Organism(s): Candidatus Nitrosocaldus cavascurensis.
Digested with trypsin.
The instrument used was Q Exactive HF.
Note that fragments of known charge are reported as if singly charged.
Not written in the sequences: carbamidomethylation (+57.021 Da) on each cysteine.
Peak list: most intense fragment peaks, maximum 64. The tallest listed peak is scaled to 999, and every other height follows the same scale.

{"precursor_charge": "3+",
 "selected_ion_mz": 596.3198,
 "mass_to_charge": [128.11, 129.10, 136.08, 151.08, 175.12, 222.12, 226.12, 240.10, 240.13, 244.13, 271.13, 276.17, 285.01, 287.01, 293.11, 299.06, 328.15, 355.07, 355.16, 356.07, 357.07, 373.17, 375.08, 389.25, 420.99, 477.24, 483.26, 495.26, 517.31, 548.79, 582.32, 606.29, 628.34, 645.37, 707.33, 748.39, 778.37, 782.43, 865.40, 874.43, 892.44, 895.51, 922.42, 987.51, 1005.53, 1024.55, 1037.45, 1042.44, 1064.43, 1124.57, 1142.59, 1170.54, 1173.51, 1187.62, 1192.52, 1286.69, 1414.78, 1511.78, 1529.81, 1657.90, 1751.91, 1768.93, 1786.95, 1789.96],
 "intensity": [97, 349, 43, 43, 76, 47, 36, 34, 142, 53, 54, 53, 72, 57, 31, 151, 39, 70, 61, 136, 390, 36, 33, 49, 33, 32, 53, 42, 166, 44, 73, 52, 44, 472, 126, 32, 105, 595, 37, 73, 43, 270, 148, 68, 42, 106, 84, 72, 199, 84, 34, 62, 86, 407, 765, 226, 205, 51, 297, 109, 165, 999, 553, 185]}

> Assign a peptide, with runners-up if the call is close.
EKDKVYEIHQQITR
Match probability: 99%

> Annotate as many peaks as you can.
| m/z | ion |
|---|---|
| 782.43 | y6 |
| 1786.95 | precursor |
| 645.37 | y5 |
| 1187.62 | y9 |
| 1529.81 | y12 |
| 895.51 | y7 |
| 1286.69 | y10 |
| 1414.78 | y11 |
| 517.31 | y4 |
| 240.13 | b2-H2O |
| 1657.90 | y13 |
| 1024.55 | y8 |
| 1124.57 | b9-H2O |
| 175.12 | y1 |
| 874.43 | b7-H2O |
| 582.32 | b5-H2O |
| 987.51 | b8-H2O |
| 355.16 | b3-H2O |
| 244.13 | int KD |
| 483.26 | b4-H2O |
| 276.17 | y2 |
| 1511.78 | b12 |
| 389.25 | y3 |
| 628.34 | y5-NH3 |
| 136.08 | imm Y |
| 892.44 | b7 |
| 1005.53 | b8 |
| 373.17 | b3 |
| 1142.59 | b9 |
| 293.11 | int YE |

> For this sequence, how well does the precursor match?
Calc. m/z 596.3197, error +0.1 ppm.